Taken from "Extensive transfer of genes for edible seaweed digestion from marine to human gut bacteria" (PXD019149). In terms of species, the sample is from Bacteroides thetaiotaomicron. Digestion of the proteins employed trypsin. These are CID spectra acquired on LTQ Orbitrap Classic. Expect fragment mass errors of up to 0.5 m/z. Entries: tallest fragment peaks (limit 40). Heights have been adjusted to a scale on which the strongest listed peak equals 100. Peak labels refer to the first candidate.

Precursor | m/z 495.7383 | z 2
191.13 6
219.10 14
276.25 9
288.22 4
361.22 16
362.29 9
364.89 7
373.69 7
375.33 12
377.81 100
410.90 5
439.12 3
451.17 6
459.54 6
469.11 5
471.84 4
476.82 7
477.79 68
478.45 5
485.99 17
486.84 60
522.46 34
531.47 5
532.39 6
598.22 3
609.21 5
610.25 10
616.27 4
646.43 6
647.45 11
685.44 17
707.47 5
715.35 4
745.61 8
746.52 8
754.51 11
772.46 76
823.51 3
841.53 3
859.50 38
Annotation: 276.25 -> y2, 375.33 -> y3, 522.46 -> y4, 685.44 -> y5, 772.46 -> y6, 859.50 -> y7, 219.10 -> b2, 469.11 -> b4, 616.27 -> b5, 715.35 -> b6, 754.51 -> y6-H2O, 377.81 -> y6-H2O++, 841.53 -> y7-H2O, 288.22 -> b3-H2O, 451.17 -> b4-H2O, 598.22 -> b5-H2O, 191.13 -> a2, 486.84 -> precursor-H2O++
Best match: MSSYFVTR
Conf.: 99%
PTMs: none
Chemical formula: C44H67N11O13S
Theoretical neutral mass: 989.4641 Da
Mass error: -2.0 ppm
Matched intensity: 65%
Bonds covered: 6 of 7
Observed mass: 989.462 Da